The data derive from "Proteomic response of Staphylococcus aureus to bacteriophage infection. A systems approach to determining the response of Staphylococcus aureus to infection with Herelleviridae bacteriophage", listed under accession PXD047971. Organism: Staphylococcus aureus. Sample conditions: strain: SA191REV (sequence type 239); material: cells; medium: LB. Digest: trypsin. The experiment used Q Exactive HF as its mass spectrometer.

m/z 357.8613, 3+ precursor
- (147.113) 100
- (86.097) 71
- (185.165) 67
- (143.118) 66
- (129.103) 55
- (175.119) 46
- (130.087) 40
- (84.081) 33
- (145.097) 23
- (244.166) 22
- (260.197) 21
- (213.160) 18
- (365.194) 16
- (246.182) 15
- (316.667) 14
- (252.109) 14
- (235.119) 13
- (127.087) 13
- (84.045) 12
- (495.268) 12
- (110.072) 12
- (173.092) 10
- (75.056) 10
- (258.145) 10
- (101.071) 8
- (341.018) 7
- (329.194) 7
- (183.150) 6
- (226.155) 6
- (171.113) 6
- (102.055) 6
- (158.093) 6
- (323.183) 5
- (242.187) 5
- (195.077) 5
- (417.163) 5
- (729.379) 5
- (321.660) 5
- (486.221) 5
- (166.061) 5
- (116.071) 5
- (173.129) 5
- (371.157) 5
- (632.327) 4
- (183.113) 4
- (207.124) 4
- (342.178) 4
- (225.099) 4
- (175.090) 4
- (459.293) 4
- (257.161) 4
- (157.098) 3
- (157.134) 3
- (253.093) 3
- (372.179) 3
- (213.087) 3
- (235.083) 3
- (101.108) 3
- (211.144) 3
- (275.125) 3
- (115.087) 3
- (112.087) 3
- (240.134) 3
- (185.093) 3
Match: GITAPHHNPK
Certainty: confident
Modified residues: none | Formula: C47H74N16O13 | Calculated monoisotopic mass: 1070.5621 Da | Precursor error: -0.1 ppm | Share of listed intensity explained: 61% | Cleavages seen: 6 of 9 | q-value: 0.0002
Fragment annotation: y1 at 147.113, y2 at 244.166, y4 at 495.268, y5 at 632.327, y5^2 at 316.667, y6 at 729.379, y6^2 at 365.194, b2 at 171.113, y1-18 at 129.103, y1-17 at 130.087, y2-18 at 226.155, a2 at 143.118, internal-TA-28 at 145.097, internal-TA at 173.092, internal-PH-28 at 207.124, internal-PH at 235.119, internal-HN at 252.109, internal-HH at 275.125, internal-PHH at 372.179, internal-PHHN at 486.221, imm. K-17 at 84.081, imm. L/I at 86.097, imm. K at 101.108, imm. H at 110.072